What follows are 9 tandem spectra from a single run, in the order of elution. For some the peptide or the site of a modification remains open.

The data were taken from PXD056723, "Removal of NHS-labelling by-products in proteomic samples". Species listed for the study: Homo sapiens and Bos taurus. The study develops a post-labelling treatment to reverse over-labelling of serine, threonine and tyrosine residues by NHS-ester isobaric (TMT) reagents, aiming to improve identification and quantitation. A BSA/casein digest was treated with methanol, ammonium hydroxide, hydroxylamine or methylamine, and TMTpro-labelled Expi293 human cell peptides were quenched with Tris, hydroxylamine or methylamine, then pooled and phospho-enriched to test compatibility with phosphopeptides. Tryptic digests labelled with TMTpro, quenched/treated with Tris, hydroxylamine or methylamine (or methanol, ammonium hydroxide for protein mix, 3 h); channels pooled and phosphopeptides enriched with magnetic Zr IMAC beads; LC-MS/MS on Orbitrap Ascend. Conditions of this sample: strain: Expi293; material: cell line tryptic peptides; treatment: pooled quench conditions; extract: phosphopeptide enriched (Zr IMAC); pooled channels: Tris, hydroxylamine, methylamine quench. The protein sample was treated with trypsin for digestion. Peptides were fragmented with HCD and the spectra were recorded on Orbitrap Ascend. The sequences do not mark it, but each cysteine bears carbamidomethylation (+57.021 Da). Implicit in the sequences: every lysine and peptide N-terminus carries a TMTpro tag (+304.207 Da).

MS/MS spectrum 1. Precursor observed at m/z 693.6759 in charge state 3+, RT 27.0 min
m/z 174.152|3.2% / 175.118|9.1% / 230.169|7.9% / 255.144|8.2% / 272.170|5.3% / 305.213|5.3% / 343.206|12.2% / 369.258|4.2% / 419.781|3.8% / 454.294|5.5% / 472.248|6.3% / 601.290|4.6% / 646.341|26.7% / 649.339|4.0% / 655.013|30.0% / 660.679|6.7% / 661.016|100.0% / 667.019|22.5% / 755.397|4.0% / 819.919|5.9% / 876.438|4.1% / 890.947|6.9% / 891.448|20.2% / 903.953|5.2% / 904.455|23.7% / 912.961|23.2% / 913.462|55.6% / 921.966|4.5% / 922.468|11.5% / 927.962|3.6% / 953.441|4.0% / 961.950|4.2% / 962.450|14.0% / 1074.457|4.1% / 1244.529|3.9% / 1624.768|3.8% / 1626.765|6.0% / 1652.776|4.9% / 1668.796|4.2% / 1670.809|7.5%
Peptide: KTS[+79.9663]QSEEEEAPR, fairly high
Modified residues: phosphorylation on S3; Calculated mass: 2078.0178 Da; Intensity explained: 37%; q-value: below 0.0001; Source protein: [F-actin]-monooxygenase MICAL3 (MICAL3, Q7RTP6); Measured neutral mass: 2078.006 Da; Order not shown by the fragments: Q4-E7
Peak assignments:
175.118 y1
255.144 y2-NH3
272.170 y2
305.213 whole tag
343.206 y3
369.258 b1²⁺
419.781 b2²⁺
454.294 b3-H3PO4²⁺
472.248 y4
601.290 y5
661.016 prec-H3PO4³⁺
755.397 b8-H3PO4²⁺
819.919 b9-H3PO4²⁺
1074.457 y9
1244.529 y11-H3PO4

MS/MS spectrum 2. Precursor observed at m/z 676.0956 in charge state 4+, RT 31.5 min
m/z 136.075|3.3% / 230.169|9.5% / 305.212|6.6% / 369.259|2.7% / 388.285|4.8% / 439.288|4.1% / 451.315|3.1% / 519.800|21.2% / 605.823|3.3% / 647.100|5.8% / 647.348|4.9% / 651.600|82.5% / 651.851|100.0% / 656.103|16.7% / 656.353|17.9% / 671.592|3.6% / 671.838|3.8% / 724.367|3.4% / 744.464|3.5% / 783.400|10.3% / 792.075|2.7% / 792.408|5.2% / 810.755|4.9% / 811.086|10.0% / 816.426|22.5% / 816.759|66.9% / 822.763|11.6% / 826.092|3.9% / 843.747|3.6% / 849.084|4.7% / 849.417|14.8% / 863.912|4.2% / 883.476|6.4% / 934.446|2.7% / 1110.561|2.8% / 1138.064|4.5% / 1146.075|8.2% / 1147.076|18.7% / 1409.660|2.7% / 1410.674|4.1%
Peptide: KAS[+79.9663]GSENEGDYNPGRK, fairly high
Modified residues: phosphorylation on S3; Calculated mass: 2700.3690 Da; Intensity explained: 49%; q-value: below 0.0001; Measured neutral mass: 2700.353 Da; Order not shown by the fragments: A2-S3, G4-E8, G9-D10, Y11-R15
Peak assignments:
136.075 immonium Y
305.212 whole tag
369.259 b1²⁺
439.288 b3-H3PO4²⁺
451.315 y1
519.800 y6²⁺
605.823 y8²⁺
651.600 prec-H3PO4⁴⁺
651.851 prec-H3PO4⁴⁺ 13C
671.592 prec-H2O⁴⁺
671.838 prec-NH3⁴⁺
744.464 y4-NH3
783.400 b10-H3PO4²⁺
863.912 y13²⁺

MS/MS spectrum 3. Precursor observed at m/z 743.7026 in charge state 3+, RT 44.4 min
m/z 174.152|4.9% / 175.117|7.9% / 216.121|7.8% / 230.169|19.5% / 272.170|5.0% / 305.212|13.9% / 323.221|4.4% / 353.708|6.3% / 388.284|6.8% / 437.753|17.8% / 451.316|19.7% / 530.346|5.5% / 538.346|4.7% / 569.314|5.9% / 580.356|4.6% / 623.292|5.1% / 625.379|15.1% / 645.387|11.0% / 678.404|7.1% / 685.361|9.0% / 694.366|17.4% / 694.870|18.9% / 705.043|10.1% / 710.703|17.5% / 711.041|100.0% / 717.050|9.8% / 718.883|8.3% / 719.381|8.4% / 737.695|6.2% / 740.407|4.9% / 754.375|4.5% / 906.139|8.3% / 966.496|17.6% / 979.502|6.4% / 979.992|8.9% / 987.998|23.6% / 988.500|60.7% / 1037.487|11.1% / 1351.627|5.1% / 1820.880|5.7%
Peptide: ASSRVS[+79.9663]GSFPEDSSK, fairly high
Modified residues: phosphorylation on S6; Calculated mass: 2228.0971 Da; Intensity explained: 39%; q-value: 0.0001; Source protein: Syntaxin-7 (STX7, O15400); Measured neutral mass: 2228.086 Da; Order not shown by the fragments: A1-R4, V5-F9, P10-E11
Peak assignments:
305.212 whole tag
353.708 b4²⁺
437.753 b6-H3PO4²⁺
451.316 y1
538.346 y2
623.292 b9-H2O²⁺
625.379 y3
711.041 prec-H3PO4³⁺
737.695 prec-H2O³⁺
740.407 y4
966.496 y6

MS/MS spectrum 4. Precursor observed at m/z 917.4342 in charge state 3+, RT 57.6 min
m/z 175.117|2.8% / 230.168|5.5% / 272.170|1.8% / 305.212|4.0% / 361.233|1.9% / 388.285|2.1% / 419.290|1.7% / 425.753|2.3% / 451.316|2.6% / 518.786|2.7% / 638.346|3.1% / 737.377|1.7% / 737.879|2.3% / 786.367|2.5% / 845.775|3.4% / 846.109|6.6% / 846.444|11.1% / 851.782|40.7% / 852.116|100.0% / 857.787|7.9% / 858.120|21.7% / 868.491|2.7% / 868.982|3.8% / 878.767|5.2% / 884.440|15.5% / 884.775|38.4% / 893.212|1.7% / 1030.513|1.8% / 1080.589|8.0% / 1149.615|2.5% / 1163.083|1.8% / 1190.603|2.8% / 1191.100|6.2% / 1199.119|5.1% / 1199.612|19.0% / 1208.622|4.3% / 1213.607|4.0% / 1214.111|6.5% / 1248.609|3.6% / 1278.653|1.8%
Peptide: AEVPGATGGDS[+79.9663]PHLQPAEPPGEPR, low; MAPVFQSSYPEDT[+79.9663]PGSGRQRR, very low; AEVPGAT[+79.9663]GGDSPHLQPAEPPGEPR, very low
Measured neutral mass: 2749.281 Da
Peak assignments for the leading candidate:
175.117 y1
272.170 y2
305.212 whole tag
884.775 prec-H3PO4³⁺
1190.603 y11
1191.100 b22-H3PO4²⁺

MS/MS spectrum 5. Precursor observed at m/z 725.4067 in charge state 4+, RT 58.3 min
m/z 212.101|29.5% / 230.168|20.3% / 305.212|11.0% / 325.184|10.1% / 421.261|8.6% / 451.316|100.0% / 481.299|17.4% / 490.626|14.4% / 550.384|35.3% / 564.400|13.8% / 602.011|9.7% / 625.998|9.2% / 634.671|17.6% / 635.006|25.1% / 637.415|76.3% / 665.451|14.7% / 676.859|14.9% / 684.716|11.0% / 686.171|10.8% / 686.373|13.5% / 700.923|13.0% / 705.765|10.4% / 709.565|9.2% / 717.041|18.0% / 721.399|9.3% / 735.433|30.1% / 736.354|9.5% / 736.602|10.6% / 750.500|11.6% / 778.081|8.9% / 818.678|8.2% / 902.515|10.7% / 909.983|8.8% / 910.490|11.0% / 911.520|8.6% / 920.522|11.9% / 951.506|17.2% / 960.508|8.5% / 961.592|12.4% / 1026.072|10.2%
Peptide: TKPPRPDS[+79.9663]PATTPNISVK, fairly high
Modified residues: phosphorylation on S8; Calculated mass: 2897.6197 Da; Intensity explained: 59%; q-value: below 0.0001; Source protein: ETS-related transcription factor Elf-1 (ELF1, P32519); Measured neutral mass: 2897.598 Da; Order not shown by the fragments: T1-D7, S8-T12, P13-N14
Peak assignments:
212.101 internal PN
305.212 whole tag
325.184 internal PNI
451.316 y1
481.299 y6²⁺
550.384 y2
637.415 y3
700.923 b7²⁺
717.041 b14³⁺
735.433 b8-H3PO4²⁺
750.500 y4
909.983 b11-H2O²⁺
910.490 b11-H2O²⁺ 13C
920.522 b12-H3PO4²⁺
960.508 b12-H2O²⁺
961.592 y6
1026.072 b14-H3PO4²⁺

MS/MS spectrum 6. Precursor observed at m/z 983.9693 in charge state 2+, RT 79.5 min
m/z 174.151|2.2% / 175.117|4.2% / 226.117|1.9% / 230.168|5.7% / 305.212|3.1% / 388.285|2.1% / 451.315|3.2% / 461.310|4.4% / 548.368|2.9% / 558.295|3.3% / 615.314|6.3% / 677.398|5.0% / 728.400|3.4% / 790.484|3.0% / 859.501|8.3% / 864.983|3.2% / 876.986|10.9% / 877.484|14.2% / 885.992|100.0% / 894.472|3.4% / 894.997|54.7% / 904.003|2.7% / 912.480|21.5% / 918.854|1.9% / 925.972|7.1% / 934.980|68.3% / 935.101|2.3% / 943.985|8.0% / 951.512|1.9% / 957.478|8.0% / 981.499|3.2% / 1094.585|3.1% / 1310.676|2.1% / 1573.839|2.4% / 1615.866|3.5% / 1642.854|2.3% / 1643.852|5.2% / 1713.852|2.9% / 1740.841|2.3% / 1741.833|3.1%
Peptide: RFS[+79.9663]LS[+79.9663]PSLGPQASR, high
Modified residues: phosphorylation on S3 and phosphorylation on S5; Calculated mass: 1965.9399 Da; Intensity explained: 35%; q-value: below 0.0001; Measured neutral mass: 1965.924 Da; Order not shown by the fragments: F2-S5, P6-S7, P10-S13
Peak assignments:
175.117 y1
305.212 whole tag
461.310 b1
558.295 y5
615.314 y6
677.398 b3-H3PO4
728.400 y7
790.484 b4-H3PO4
894.472 y9-H2O
912.480 y9
934.980 prec-H3PO4²⁺
957.478 b5-H3PO4
981.499 y10-H3PO4
1094.585 y11-H3PO4

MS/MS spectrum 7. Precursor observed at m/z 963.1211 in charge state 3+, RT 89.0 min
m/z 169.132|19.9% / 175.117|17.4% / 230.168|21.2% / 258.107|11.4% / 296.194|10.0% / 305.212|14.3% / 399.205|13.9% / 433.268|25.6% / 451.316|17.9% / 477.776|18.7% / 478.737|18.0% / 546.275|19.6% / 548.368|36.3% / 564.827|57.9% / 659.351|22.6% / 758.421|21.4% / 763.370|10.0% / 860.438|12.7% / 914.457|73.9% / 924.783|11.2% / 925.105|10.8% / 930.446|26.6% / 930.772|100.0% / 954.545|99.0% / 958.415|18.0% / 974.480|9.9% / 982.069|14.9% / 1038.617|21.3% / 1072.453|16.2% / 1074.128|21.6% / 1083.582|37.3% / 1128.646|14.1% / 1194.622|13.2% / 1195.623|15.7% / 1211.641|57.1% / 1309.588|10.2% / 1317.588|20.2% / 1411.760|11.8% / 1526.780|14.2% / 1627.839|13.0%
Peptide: QTS[+79.9663]EGANSTTDSIQEPVVLFHSR, low; QT[+79.9663]SEGANSTTDSIQEPVVLFHSR, very low
Source protein: Msx2-interacting protein (SPEN, Q96T58); Measured neutral mass: 2886.341 Da
Peak assignments for the leading candidate:
175.117 y1
258.107 internal QE
296.194 internal PVV
305.212 whole tag
399.205 y3
433.268 b1
477.776 y8²⁺
546.275 y4
659.351 y5
758.421 y6
860.438 b6-H3PO4
954.545 y8
958.415 b6
974.480 b7-H3PO4
1072.453 b7
1083.582 y9
1194.622 y10-NH3
1195.623 y10-NH3 13C
1211.641 y10
1411.760 y12
1526.780 y13
1627.839 y14

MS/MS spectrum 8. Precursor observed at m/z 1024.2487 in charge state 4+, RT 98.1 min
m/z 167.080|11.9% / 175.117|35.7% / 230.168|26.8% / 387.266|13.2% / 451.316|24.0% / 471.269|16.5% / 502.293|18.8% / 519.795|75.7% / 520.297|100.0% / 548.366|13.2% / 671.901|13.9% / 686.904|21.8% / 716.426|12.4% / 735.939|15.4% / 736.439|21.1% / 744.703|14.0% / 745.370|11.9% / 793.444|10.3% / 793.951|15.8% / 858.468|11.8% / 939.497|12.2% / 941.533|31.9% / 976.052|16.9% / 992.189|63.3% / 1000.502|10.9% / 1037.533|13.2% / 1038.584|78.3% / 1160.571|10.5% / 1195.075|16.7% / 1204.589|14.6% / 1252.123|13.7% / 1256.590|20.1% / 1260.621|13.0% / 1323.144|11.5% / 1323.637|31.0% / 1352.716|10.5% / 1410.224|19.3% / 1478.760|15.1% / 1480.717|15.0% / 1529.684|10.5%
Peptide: TYEQIKVDENENCSSLGS[+79.9663]PSEPPQTLDLVR, low; TYEQIKVDENENCSS[+79.9663]LGSPSEPPQTLDLVR, very low; TYEQIKVDENENCS[+79.9663]SLGSPSEPPQTLDLVR, very low
Measured neutral mass: 4092.966 Da
Peak assignments for the leading candidate:
175.117 y1
387.266 y3
471.269 y8²⁺
502.293 y4
519.795 y9²⁺
716.426 y6
735.939 b7²⁺
736.439 b7²⁺ 13C
793.444 b8²⁺
793.951 b8²⁺ 13C
939.497 b5
941.533 y8
1038.584 y9
1195.075 b15-NH3²⁺
1323.144 b18-H3PO4²⁺
1323.637 b18-H3PO4²⁺ 13C

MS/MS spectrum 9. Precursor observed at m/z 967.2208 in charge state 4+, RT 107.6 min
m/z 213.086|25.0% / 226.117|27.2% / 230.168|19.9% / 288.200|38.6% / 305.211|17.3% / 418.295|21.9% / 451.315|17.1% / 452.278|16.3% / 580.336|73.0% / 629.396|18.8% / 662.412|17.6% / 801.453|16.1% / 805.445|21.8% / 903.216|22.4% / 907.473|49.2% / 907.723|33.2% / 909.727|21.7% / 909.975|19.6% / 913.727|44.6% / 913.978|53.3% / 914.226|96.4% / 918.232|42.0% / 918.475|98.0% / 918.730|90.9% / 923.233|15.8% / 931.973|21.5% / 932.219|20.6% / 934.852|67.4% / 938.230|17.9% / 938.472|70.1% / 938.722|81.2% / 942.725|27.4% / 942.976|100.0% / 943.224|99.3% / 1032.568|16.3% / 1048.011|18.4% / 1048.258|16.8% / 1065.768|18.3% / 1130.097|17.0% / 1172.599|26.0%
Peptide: IGVFNT[+79.9663]SGGS[+79.9663]HSGQNSGTLNGGDVINLRPNK, very low; IGVFNT[+79.9663]SGGSHSGQNS[+79.9663]GTLNGGDVINLRPNK, very low; IGVFNT[+79.9663]S[+79.9663]GGSHSGQNSGTLNGGDVINLRPNK, very low; IGVFNT[+79.9663]SGGSHS[+79.9663]GQNSGTLNGGDVINLRPNK, very low
Measured neutral mass: 3864.854 Da
Peak assignments for the leading candidate:
418.295 b1
451.315 y1
629.396 y8²⁺
662.412 y3
942.725 prec-H3PO4⁴⁺
942.976 prec-H3PO4⁴⁺ 13C
943.224 prec-H3PO4⁴⁺ 13C2